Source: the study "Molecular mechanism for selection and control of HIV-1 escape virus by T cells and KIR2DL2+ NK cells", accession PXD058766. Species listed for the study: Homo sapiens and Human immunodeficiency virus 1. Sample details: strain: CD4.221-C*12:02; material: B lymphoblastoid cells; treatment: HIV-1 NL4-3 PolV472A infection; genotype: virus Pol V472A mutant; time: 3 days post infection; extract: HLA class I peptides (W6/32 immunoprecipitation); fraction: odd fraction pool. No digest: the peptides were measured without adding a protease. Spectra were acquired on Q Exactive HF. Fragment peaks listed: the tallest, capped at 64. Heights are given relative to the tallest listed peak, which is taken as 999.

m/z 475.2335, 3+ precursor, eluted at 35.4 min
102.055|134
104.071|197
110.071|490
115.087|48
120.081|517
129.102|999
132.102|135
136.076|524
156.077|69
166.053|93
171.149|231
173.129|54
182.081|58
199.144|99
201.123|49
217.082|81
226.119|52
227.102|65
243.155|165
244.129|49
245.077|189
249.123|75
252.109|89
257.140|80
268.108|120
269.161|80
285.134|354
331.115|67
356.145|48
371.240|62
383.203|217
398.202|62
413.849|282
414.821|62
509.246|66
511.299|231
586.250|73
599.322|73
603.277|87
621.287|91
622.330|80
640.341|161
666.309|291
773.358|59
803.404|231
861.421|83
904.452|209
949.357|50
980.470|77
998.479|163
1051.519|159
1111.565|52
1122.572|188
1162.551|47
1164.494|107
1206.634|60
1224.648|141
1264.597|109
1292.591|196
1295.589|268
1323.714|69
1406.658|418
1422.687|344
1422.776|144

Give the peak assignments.
136.076 imm Y; 120.081 imm F; 110.071 imm H; 1295.589 y(11); 803.404 y(7); 511.299 y(5); 383.203 y(4); 904.452 y(8); 1292.591 b(11); 640.341 y(6); 1051.519 y(9); 132.102 y(1); 102.055 imm E; 1264.597 a(11); 621.287 b(5); 252.109 b(4)-NH3(2+); 603.277 b(5)-H2O; 269.161 y(2); 622.330 y(6)-H2O; 227.102 b(2)-NH3; 226.119 b(2)-H2O; 244.129 b(2); 356.145 b(3)-NH3; 1162.551 y(10)-H2O

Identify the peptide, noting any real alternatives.
KDEFTYEKGGHL
Match probability: 99%